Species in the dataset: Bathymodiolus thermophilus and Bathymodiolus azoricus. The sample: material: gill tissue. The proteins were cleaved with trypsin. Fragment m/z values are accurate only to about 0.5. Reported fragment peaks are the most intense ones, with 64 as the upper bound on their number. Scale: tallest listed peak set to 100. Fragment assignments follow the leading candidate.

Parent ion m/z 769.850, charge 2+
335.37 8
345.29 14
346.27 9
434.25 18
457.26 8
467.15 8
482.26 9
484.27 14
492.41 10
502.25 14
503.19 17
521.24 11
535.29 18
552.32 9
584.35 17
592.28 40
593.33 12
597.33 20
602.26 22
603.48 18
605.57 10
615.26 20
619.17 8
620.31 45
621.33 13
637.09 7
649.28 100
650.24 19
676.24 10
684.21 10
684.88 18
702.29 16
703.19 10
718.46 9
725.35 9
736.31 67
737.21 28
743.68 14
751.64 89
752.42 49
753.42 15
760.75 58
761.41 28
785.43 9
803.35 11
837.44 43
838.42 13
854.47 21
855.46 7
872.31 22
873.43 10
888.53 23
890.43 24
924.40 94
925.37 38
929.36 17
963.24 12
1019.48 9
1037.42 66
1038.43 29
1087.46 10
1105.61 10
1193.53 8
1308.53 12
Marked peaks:
  434.25 y4
  535.29 y5 +T
  592.28 y6 +G
  649.28 y7 +G
  736.31 y8 +S
  837.44 y9 +T
  924.40 y10 +S
  1037.42 y11 +L
  684.88 y14++ +DSE
  502.25 b5
  615.26 b6 +L
  702.29 b7 +S
  803.35 b8 +T
  890.43 b9 +S
  1105.61 b12 +GGT
  1019.48 y11-H2O
  484.27 b5-H2O
  597.33 b6-H2O
  785.43 b8-H2O
  872.31 b9-H2O
  929.36 b10-H2O
  1087.46 b12-H2O
  760.75 parent-H2O++
  593.33 y6 13C
  650.24 y7 13C
  737.21 y8 13C
  838.42 y9 13C
  873.43 b9-H2O 13C
  925.37 y10 13C
  1038.43 y11 13C
Ranked matches:
1. GIDSELSTSGGTSDGR, 0.99
Formula: C59H99N19O29; Calculated monoisotopic mass: 1537.6856 Da; Intensity explained: 60%; Backbone bonds with an ion: 9 of 15; Order taken from the database: G1-I2, D3-E5, S13-R16